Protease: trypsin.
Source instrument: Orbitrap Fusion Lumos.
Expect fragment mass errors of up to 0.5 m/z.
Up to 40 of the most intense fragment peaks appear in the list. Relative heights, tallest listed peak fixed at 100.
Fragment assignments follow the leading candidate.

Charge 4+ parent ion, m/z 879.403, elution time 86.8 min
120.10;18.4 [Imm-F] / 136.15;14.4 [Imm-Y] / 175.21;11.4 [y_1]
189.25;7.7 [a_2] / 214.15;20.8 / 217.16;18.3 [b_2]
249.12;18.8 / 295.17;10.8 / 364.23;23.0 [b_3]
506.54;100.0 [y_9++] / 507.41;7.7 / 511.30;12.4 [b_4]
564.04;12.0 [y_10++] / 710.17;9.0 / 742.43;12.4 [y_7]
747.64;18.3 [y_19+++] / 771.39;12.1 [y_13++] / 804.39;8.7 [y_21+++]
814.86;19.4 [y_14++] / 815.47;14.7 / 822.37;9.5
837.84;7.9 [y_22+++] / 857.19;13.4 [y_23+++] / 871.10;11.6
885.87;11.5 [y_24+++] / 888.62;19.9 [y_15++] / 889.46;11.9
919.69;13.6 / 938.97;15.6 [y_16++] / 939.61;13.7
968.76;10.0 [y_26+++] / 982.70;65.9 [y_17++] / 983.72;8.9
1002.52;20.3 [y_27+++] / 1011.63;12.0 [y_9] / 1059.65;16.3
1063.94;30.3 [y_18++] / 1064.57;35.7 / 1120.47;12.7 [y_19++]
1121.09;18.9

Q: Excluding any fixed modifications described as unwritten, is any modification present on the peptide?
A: Affirmative: oxidation on M4 and oxidation on M6.

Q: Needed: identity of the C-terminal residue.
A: It is arginine (R).

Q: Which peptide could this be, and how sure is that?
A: SEFM(ox)TM(ox)TSGTGLLYSTFSHYDDIRPGEVGQR
How sure: 0.99
Runners-up: none close

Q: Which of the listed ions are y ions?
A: y1, y7, y9, y10, y13, y14, y15, y16, y17, y18, y19, y21, y22, y23, y24, y26 and y27.

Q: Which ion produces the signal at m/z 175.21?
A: Assignment for m/z 175.21: y_1, i.e. the last residue (R), charge 1+.

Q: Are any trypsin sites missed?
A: The peptide contains none.